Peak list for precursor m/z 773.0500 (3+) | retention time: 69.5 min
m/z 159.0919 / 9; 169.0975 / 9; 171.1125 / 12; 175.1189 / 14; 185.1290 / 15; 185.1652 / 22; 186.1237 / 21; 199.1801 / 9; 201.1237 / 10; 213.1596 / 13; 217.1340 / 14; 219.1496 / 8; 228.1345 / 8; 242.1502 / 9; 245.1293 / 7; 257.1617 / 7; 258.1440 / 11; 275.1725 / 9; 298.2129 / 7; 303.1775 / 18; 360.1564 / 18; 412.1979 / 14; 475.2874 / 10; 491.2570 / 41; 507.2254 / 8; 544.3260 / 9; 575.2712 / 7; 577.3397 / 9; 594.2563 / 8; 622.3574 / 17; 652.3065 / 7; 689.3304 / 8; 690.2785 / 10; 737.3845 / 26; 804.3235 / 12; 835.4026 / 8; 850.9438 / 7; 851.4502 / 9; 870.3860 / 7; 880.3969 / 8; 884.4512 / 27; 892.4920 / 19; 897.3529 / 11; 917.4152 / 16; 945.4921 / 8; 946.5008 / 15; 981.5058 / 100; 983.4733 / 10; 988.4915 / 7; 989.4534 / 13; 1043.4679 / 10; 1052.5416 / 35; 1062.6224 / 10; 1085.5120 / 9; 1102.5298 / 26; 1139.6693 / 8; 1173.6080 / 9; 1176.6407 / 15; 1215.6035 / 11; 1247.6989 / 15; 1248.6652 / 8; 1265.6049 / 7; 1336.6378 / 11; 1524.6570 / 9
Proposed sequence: GKPWQYDNLYAPFDFSIQK (99%)
Mods: none
Molecular formula: C111H153N25O30
Calculated monoisotopic mass: 2316.1215 Da
Explained intensity: 56%
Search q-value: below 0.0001
Residues whose order the peaks leave open: G1-K2, P3-N8, S16-I17, Q18-K19
Peak annotations: W immonium (159.0919), b2-NH3 (169.0975), b2 (186.1237), int SI (201.1237), int PF-CO (217.1340), int NL (228.1345), int IQ (242.1502), int PF (245.1293), y2-H2O (257.1617), y2-NH3 (258.1440), y2 (275.1725), int PFD (360.1564), int PWQ (412.1979), y4 (475.2874), y8 2+ (491.2570), int PFDF (507.2254), int PFDFS (594.2563), y5 (622.3574), y6 (737.3845), y7 (884.4512), y8 (981.5058), b8 (989.4534), y9 (1052.5416), b9-NH3 (1085.5120), b9 (1102.5298), y10 (1215.6035), b10 (1265.6049), b11 (1336.6378)

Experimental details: The material is from Maribacter sp. MAR_2009_72. Recorded for this sample: strain: MAR_2009_72 (DSM 29384); material: cells; medium: HaHa_100V with 0.3 g/L casamino acids; treatment: galactose; dose: 2 g/L; time: harvest at OD600 0.25. Proteins were subjected to digestion with trypsin. Instrument: Q Exactive HF; fragmentation: HCD.